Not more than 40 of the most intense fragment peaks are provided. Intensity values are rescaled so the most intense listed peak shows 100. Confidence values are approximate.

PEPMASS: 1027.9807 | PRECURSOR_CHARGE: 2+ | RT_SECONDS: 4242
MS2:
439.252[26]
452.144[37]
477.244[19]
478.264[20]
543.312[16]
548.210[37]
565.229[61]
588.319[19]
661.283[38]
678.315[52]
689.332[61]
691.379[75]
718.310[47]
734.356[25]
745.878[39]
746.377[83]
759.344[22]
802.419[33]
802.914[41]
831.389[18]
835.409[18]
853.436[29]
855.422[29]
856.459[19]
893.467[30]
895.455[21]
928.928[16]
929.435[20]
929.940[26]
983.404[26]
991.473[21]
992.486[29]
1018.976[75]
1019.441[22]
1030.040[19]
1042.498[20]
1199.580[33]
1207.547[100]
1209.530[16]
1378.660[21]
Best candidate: QAC(triox)TLLGISESHQM(ox)GIFR
Certainty: very low
Measured neutral mass: 2053.947 Da
Peaks accounted for:
y10 1207.547
prec-H2O++ 1018.976
y12++ 689.332
b5 565.229
b6 678.315
b7-NH3 718.310
y14++ isotope 802.914
y13++ 745.878
b6-NH3 661.283
b4 452.144
b5-NH3 548.210
y14++ 802.419
y8 991.473
b8-NH3 831.389

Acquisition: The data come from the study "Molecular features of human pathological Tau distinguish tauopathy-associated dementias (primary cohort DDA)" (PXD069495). The sample was taken from Homo sapiens. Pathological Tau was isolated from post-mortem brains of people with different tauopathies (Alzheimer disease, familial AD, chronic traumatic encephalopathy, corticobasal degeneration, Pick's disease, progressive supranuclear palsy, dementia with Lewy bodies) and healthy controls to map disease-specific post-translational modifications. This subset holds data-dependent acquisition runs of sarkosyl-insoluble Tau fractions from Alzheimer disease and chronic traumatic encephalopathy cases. The enzyme used for digestion was trypsin. MS instrument: timsTOF Pro.